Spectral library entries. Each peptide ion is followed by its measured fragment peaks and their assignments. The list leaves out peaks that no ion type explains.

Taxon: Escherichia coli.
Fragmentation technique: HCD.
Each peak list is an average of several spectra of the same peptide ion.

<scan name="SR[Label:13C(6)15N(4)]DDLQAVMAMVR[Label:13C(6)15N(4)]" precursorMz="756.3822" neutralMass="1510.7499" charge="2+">
<peak_mz>101.071 104.053 185.127 237.121 254.148 369.175 398.694 484.200 486.271 617.312 716.379 725.343 787.417 796.379 895.445 915.474 1028.557 1097.524</peak_mz>
<intensity>26 29 100 26 18 20 12 46 12 15 14 12 29 33 22 21 27 14</intensity>
<annotation>"Q immonium" "M immonium" "y1" "b2-NH3" "b2" "b3" "b7²⁺" "b4" "y4" "y5" "y6" "b6" "y7" "b7" "b8" "y8" "y9" "b10"</annotation>
</scan>
Chance of being right: 99%